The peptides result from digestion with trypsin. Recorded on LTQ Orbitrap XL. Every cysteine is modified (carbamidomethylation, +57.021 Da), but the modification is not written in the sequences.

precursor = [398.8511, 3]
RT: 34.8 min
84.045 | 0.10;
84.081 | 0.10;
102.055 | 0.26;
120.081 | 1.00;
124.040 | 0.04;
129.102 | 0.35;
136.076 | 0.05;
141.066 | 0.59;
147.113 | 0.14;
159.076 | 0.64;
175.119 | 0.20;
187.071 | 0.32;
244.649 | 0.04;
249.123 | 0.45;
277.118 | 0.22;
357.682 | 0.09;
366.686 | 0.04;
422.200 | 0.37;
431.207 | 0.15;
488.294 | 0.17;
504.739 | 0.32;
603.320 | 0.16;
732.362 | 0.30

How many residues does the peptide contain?
Its length is 10 residues.

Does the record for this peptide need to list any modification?
The answer is no.

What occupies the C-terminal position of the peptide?
R, arginine.

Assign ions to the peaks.
y(1) +R 175.12; y(4) +GQK 488.29; y(4)++ 244.65; y(5) +D 603.32; y(6) +E 732.36; y(6)++ 366.69; y(7)++ +E 431.21; y(8)++ +F 504.74; b(2) +GE 187.07; y(6)-H2O++ 357.68; y(7)-H2O++ 422.20; a(2) 159.08; internal EF-CO 249.12; internal EF 277.12; immonium E-H2O 84.05; immonium K-NH3 84.08; immonium E 102.06; immonium F 120.08

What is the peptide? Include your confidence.
GEFEEDGQKR
Probability: 99%

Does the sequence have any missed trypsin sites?
1 left uncut: after K9.

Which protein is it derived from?
Peptidase (ydcP, Q88H64), residues 366 to 375.